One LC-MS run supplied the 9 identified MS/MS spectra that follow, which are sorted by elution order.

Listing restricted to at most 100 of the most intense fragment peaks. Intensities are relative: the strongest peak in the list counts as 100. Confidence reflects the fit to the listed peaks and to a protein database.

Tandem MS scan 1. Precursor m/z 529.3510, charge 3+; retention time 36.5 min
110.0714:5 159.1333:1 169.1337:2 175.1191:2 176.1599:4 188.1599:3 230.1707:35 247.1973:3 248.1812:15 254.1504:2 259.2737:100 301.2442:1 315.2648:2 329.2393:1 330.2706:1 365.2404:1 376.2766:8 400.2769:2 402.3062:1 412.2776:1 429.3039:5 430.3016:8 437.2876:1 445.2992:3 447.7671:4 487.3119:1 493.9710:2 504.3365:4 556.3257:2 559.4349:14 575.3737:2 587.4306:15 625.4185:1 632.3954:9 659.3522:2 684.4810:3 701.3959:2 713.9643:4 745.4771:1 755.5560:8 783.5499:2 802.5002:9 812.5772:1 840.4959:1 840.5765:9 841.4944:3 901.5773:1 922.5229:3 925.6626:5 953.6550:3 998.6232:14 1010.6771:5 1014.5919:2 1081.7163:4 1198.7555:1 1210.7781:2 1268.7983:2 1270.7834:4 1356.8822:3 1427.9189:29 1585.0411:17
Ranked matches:
  (+229.16)-K(+229.16)PVGLGAQK(+229.16) at M+1 (confidence 99%)
Molecular formula: C64[13C]12H132N15[15N]3O17; Calculated mass: 1584.0331 Da; Intensity explained: 43%; Bond coverage: 8 of 8; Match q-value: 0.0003; Source protein: Uncharacterized protein YfmG (yfmG, O34722); Residues: 141-149; Order not shown by the fragments: none
Peak identities:
376.2766 → y1
504.3365 → y2
575.3737 → y3
632.3954 → y4
745.4771 → y5
802.5002 → y6
901.5773 → y7
998.6232 → y8
587.4306 → b1
684.4810 → b2
783.5499 → b3
840.5765 → b4
953.6550 → b5
1010.6771 → b6
1081.7163 → b7
487.3119 → y2-NH3
412.2776 → b4-NH3++
559.4349 → a1
755.5560 → a3
812.5772 → a4
925.6626 → a5
1585.0411 → parent
254.1504 → PVG internal
230.1707 → tag ion

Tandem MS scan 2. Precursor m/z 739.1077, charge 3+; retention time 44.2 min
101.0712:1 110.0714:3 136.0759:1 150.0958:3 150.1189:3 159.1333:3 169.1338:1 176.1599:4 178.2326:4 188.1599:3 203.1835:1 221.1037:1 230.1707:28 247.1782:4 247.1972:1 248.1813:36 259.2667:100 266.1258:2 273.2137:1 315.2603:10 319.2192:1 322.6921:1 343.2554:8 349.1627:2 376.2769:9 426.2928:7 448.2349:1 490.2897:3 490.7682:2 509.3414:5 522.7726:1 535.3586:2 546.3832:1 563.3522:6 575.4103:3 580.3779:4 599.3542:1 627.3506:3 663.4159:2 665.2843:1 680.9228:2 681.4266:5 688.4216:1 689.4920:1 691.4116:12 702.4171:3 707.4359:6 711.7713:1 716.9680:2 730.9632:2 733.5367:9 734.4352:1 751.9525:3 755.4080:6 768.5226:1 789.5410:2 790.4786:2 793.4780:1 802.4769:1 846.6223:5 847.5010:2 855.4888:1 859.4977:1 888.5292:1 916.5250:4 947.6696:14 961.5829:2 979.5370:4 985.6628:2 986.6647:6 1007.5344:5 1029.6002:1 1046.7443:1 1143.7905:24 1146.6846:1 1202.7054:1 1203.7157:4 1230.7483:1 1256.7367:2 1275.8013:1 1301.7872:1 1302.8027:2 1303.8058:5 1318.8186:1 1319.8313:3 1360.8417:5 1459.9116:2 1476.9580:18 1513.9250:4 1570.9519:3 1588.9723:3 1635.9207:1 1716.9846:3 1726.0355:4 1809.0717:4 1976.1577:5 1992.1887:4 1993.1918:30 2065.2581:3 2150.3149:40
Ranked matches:
  (+229.16)-LM(+15.99)HQVGC(+57.02)PVTIK(+229.16)K(+229.16) at M+1 (confidence 99%)
Molecular formula: C90[13C]12H175N22[15N]3O24S2; Calculated mass: 2213.2997 Da; Intensity explained: 32%; Bond coverage: 11 of 12; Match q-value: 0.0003; Source protein: Homoserine dehydrogenase (hom, P19582); Residues: 29-41; Order not shown by the fragments: G6-C7
Peak identities:
376.2769 → y1
733.5367 → y2
846.6223 → y3
947.6696 → y4
1046.7443 → y5
1143.7905 → y6
1360.8417 → y8
680.9228 → y8++
1459.9116 → y9
343.2554 → b1
490.2897 → b2
627.3506 → b3
755.4080 → b4
1570.9519 → y10-NH3
426.2928 → b2-CH4SO
563.3522 → b3-CH4SO
691.4116 → b4-CH4SO
790.4786 → b5-CH4SO
847.5010 → b6-CH4SO
1007.5344 → b7-CH4SO
315.2603 → a1
599.3542 → a3
768.5226 → PVTIK(+229.16) internal
101.0712 → immonium Q
110.0714 → immonium H
230.1707 → tag ion
681.4266 → y8++ isotope

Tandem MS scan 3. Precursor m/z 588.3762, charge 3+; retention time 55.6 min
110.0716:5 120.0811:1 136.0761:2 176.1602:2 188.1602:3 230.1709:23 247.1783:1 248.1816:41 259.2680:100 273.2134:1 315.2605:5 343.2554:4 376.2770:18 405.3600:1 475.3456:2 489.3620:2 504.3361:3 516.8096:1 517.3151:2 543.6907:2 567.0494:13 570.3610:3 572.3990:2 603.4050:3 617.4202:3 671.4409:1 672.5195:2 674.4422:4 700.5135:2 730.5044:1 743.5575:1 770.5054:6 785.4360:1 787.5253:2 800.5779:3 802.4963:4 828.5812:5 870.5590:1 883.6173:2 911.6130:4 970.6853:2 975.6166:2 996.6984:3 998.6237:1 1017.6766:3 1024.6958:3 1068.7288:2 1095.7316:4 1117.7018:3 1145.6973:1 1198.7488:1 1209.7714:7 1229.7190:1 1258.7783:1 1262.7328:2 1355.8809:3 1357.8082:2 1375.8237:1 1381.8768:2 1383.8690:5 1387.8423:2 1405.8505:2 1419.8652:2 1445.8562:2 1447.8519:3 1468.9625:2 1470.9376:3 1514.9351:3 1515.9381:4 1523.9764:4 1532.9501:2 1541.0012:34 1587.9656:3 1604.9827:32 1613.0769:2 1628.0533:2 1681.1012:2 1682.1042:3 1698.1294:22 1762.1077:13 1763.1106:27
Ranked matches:
  (+229.16)-IK(+229.16)QM(+15.99)LANIK(+229.16) at M+1 (confidence 90%)
Molecular formula: C71[13C]12H147N16[15N]3O19S; Calculated mass: 1761.1155 Da; Intensity explained: 21%; Bond coverage: 8 of 8; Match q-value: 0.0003; Source protein: Large ribosomal subunit protein bL35 (rpmI, P55874); Residues: 58-66; Order not shown by the fragments: none
Peak identities:
376.2770 → y1
489.3620 → y2
603.4050 → y3
674.4422 → y4
787.5253 → y5
343.2554 → b1
700.5135 → b2
828.5812 → b3
975.6166 → b4
770.5054 → y5-NH3
870.5590 → y6-CH4SO
998.6237 → y7-CH4SO
1355.8809 → y8-CH4SO
911.6130 → b4-CH4SO
1024.6958 → b5-CH4SO
1095.7316 → b6-CH4SO
1209.7714 → b7-CH4SO
315.2605 → a1
672.5195 → a2
800.5779 → a3
230.1709 → tag ion

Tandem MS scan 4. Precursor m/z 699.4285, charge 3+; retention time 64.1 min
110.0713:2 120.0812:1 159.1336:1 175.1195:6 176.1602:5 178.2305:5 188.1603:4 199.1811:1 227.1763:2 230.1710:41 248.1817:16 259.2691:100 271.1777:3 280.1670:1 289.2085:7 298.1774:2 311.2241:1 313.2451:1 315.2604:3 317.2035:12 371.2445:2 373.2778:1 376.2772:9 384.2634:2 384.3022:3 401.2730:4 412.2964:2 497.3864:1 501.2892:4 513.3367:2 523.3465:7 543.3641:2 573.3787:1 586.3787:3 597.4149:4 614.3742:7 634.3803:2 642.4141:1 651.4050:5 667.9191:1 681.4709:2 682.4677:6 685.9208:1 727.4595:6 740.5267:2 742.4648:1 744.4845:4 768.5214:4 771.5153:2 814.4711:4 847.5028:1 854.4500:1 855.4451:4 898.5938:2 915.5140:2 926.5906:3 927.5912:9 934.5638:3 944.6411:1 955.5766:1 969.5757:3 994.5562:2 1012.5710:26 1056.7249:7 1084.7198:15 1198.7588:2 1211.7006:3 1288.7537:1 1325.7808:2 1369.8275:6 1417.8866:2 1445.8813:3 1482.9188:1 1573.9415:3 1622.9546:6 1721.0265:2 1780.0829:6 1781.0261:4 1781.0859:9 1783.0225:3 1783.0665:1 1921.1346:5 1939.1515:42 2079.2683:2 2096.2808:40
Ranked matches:
  (+229.16)-SPSLLK(+229.16)PTYQFK(+229.16) (confidence 99%)
Molecular formula: C91[13C]12H165N18[15N]3O24; Calculated mass: 2095.2650 Da; Intensity explained: 45%; Bond coverage: 10 of 11; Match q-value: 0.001; Source protein: Methylenetetrahydrofolate--tRNA-(uracil-5-)-methyltransferase TrmFO (trmFO, P39815); Residues: 318-329; Order not shown by the fragments: P2-S3
Peak identities:
376.2772 → y1
523.3465 → y2
651.4050 → y3
814.4711 → y4
915.5140 → y5
1012.5710 → y6
1369.8275 → y7
1482.9188 → y8
1780.0829 → y11
317.2035 → b1
501.2892 → b3
614.3742 → b4
727.4595 → b5
1084.7198 → b6
1445.8813 → b9
1573.9415 → b10
634.3803 → y3-NH3
994.5562 → y6-H2O
289.2085 → a1
586.3787 → a4
1056.7249 → a6
1417.8866 → a9
2096.2808 → parent
280.1670 → PSL-H2O internal
298.1774 → PSL internal
768.5214 → PSLLK(+229.16) internal
120.0812 → immonium F
230.1710 → tag ion
1781.0859 → y11 isotope

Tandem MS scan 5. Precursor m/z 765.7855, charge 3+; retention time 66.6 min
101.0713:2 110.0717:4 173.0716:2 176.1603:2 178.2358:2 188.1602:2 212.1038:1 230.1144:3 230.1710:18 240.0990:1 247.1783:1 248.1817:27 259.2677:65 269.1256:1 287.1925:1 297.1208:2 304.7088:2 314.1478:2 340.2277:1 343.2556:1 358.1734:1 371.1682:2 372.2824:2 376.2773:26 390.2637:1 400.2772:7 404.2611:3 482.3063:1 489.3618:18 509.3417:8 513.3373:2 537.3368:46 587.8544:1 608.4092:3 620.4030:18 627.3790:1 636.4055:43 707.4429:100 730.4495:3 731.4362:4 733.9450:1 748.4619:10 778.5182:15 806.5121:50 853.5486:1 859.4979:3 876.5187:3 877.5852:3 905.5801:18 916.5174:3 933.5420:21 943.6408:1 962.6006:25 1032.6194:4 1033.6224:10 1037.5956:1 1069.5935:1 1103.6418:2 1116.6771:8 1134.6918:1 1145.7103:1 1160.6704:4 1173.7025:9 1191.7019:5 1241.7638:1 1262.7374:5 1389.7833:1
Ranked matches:
  (+229.16)-GLHVAVVGATGAVGQQMLK(+229.16) at M+1 (confidence 99%)
Molecular formula: C96[13C]8H178N26[15N]2O27S; Calculated mass: 2293.3346 Da; Intensity explained: 80%; Bond coverage: 17 of 18; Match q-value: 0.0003; Source protein: Aspartate-semialdehyde dehydrogenase (asd, Q04797); Residues: 4-22; Order not shown by the fragments: A9-T10
Peak identities:
376.2773 → y1
489.3618 → y2
620.4030 → y3
748.4619 → y4
876.5187 → y5
933.5420 → y6
1032.6194 → y7
1103.6418 → y8
1160.6704 → y9
1389.7833 → y12
287.1925 → b1
400.2772 → b2
537.3368 → b3
636.4055 → b4
707.4429 → b5
806.5121 → b6
905.5801 → b7
962.6006 → b8
1134.6918 → b10
1191.7019 → b11
1262.7374 → b12
730.4495 → y4-H2O
731.4362 → y4-NH3
859.4979 → y5-NH3
916.5174 → y6-NH3
1116.6771 → b10-H2O
1173.7025 → b11-H2O
372.2824 → a2
509.3417 → a3
608.4092 → a4
778.5182 → a6
877.5852 → a7
212.1038 → GAT-H2O internal
230.1144 → GAT internal
314.1478 → GQQ internal
101.0713 → immonium Q
110.0717 → immonium H
230.1710 → tag ion
1033.6224 → y7 isotope

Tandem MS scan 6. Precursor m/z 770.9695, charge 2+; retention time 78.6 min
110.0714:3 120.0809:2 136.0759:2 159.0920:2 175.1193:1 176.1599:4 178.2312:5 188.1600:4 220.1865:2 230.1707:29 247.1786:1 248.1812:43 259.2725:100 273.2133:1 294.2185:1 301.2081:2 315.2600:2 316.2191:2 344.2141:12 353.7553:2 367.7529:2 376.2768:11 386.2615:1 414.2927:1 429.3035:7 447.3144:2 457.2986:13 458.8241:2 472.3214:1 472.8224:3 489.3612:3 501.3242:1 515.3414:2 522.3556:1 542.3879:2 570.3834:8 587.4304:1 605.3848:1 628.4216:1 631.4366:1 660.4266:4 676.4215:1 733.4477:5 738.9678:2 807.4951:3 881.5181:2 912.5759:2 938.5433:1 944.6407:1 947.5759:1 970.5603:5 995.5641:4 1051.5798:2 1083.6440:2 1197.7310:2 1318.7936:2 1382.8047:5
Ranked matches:
  (+229.16)-NLIYFGNLK(+229.16) at M+1 (confidence 99%)
Molecular formula: C68[13C]8H120N14[15N]2O17; Calculated mass: 1538.9226 Da; Intensity explained: 34%; Bond coverage: 7 of 8; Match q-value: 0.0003; Source protein: Stress response protein SCP2 (yceC, P81100); Residues: 69-77; Order not shown by the fragments: G6-N7
Peak identities:
376.2768 → y1
489.3612 → y2
660.4266 → y4
807.4951 → y5
970.5603 → y6
1083.6440 → y7
344.2141 → b1
457.2986 → b2
570.3834 → b3
733.4477 → b4
1051.5798 → b7
316.2191 → a1
429.3035 → a2
542.3879 → a3
120.0809 → immonium F
136.0759 → immonium Y
230.1707 → tag ion

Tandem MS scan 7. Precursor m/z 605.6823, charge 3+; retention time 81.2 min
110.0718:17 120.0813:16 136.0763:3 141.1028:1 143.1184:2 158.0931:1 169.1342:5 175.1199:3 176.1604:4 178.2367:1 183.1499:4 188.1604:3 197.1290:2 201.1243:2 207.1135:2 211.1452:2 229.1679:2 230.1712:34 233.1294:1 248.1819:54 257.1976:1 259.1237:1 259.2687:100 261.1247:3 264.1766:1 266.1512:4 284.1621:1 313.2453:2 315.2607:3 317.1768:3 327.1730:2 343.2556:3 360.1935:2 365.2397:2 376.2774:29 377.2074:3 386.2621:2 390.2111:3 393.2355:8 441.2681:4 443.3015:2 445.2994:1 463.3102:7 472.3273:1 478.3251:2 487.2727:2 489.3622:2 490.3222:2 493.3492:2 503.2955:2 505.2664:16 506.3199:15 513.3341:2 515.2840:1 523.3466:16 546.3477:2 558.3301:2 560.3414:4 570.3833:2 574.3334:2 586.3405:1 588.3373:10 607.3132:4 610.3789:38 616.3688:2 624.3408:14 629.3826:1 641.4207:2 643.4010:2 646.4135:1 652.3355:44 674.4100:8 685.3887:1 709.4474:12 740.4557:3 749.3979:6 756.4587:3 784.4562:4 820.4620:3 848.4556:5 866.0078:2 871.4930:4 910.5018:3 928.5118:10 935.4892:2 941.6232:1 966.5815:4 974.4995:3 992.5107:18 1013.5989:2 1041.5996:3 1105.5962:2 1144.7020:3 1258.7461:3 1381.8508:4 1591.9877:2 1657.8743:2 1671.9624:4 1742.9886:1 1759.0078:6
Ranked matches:
  (+229.16)-M(+15.99)QFPVSGLVSFK(+229.16) at M+1 (confidence 99%)
Molecular formula: C79[13C]8H138N16[15N]2O21S; Calculated mass: 1813.0214 Da; Intensity explained: 48%; Bond coverage: 10 of 11; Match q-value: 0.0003; Source protein: HTH-type transcriptional regulator TreR (treR, P39796); Residues: 74-85; Order not shown by the fragments: P4-V5
Peak identities:
376.2774 → y1
523.3466 → y2
610.3789 → y3
709.4474 → y4
966.5815 → y7
377.2074 → b1
505.2664 → b2
652.3355 → b3
848.4556 → b5
935.4892 → b6
992.5107 → b7
1105.5962 → b8
506.3199 → y2-NH3
1144.7020 → y9-H2O
441.2681 → b2-CH4SO
588.3373 → b3-CH4SO
685.3887 → b4-CH4SO
784.4562 → b5-CH4SO
871.4930 → b6-CH4SO
928.5118 → b7-CH4SO
974.4995 → b7-H2O
1041.5996 → b8-CH4SO
624.3408 → a3
820.4620 → a5
266.1512 → PVS-H2O internal
284.1621 → PVS internal
120.0813 → immonium F
230.1712 → tag ion

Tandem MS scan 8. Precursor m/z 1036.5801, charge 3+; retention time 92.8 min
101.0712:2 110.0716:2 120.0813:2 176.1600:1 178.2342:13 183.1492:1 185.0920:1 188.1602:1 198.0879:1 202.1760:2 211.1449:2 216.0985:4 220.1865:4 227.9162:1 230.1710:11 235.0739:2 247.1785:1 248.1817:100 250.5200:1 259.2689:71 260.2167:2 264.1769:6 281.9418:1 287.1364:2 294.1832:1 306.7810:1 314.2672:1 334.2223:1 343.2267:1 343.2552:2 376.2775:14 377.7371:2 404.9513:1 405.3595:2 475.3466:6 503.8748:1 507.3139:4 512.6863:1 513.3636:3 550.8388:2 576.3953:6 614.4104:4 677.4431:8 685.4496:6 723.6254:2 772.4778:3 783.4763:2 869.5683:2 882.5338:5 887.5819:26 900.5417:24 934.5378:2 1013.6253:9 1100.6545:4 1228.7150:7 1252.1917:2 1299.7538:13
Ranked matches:
  (+229.16)-LGLTASQISQALM(+15.99)SQTSQEPLTTVK(+229.16) at M+1 (confidence 98%)
Molecular formula: C128[13C]8H234N32[15N]2O45S; Calculated mass: 3105.6997 Da; Intensity explained: 39%; Bond coverage: 15 of 24; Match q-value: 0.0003; Source protein: Swarming motility protein SwrC (swrC, O31501); Residues: 748-772; Order not shown by the fragments: G2-L3, L12-E19, P20-L21
Peak identities:
376.2775 → y1
475.3466 → y2
576.3953 → y3
677.4431 → y4
887.5819 → y6
343.2552 → b1
513.3636 → b3
614.4104 → b4
685.4496 → b5
772.4778 → b6
900.5417 → b7
1013.6253 → b8
1100.6545 → b9
1228.7150 → b10
1299.7538 → b11
869.5683 → y6-H2O
882.5338 → b7-H2O
287.1364 → ASQ internal
101.0712 → immonium Q
230.1710 → tag ion

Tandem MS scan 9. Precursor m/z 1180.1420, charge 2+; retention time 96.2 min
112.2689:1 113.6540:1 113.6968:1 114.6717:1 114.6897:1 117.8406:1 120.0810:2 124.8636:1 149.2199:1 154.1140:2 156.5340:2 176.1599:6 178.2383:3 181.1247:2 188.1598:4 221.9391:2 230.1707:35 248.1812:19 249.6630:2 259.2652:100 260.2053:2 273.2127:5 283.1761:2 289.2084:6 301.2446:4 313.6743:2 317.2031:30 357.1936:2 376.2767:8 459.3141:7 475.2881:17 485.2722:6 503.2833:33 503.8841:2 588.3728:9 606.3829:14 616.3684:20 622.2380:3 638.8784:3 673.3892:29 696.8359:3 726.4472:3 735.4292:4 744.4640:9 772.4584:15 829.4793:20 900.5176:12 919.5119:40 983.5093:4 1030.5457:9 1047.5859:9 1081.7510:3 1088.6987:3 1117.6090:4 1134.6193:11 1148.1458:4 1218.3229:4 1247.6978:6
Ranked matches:
  (+229.16)-SWIGVGAFSIQPSEFM(+15.99)K(+229.16) at M+1 (confidence 90%)
Molecular formula: C104[13C]8H170N22[15N]2O29S; Calculated mass: 2357.2495 Da; Intensity explained: 63%; Bond coverage: 12 of 16; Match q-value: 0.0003; Source protein: Stage V sporulation protein E (spoVE, P07373); Residues: 103-119; Order not shown by the fragments: P12-M16
Peak identities:
376.2767 → y1
983.5093 → y6
317.2031 → b1
503.2833 → b2
616.3684 → b3
673.3892 → b4
772.4584 → b5
829.4793 → b6
900.5176 → b7
1047.5859 → b8
1134.6193 → b9
1247.6978 → b10
459.3141 → y2-CH4SO
606.3829 → y3-CH4SO
735.4292 → y4-CH4SO
919.5119 → y6-CH4SO
485.2722 → b2-H2O
289.2084 → a1
475.2881 → a2
588.3728 → a3
744.4640 → a5
357.1936 → WIG internal
120.0810 → immonium F
230.1707 → tag ion

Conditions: Biological source: Bacillus subtilis PY79. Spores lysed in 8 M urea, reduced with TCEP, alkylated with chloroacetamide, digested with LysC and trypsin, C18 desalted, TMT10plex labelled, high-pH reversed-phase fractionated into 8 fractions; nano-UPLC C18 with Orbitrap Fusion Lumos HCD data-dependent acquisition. Sample details: strain: PY79; material: mature spores; extract: high pH reversed-phase peptide fraction; fraction: 8. The proteins had been digested by trypsin.